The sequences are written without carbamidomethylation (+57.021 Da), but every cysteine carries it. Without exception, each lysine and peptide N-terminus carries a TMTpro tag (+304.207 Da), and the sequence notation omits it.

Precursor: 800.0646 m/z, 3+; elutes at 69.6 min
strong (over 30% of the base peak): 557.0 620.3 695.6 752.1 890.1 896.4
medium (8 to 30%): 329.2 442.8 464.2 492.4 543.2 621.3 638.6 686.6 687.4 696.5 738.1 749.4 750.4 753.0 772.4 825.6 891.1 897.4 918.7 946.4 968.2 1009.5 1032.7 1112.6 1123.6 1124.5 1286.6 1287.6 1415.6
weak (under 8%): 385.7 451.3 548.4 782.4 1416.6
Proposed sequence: THNLNVEYNIFEGVECR
Estimated probability: 0.99
Modified residues: only the fixed ones
Theoretical neutral mass: 2397.1708 Da
Precursor error: +0.5 ppm
Backbone bonds with an ion: 14 of 16
Protein: Dihydropyrimidinase-related protein 4 (DPYSL4, O14531)
Protein's organism: Homo sapiens
Neutral mass: 2397.172 Da
Residues whose order the peaks leave open: T1-H2, C16-R17
Peak labels: 329.2 (b3++); 385.7 (b4++); 442.8 (b5++); 464.2 (y3); 492.4 (b6++); 543.2 (b2); 557.0 (b7++); 620.3 (y5); 621.3 (y5 M+1); 638.6 (b8++); 686.6 (b9-H2O++); 695.6 (b9++); 749.4 (y6); 750.4 (y6 M+1); 752.1 (b10++); 825.6 (b11++); 890.1 (b12++); 896.4 (y7); 897.4 (y7 M+1); 918.7 (b13++); 968.2 (b14++); 1009.5 (y8); 1032.7 (b15++); 1112.6 (b7); 1123.6 (y9); 1124.5 (y9 M+1); 1286.6 (y10); 1287.6 (y10 M+1); 1415.6 (y11); 1416.6 (y11 M+1)

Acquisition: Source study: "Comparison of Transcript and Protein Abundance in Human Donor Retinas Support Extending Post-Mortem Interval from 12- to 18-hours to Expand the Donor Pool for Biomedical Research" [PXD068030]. The analysed material came from Homo sapiens. The protease here was trypsin. Spectra were acquired by CID fragmentation; the instrument was Orbitrap Eclipse. MS2 resolution: low (0.5 m/z tolerance).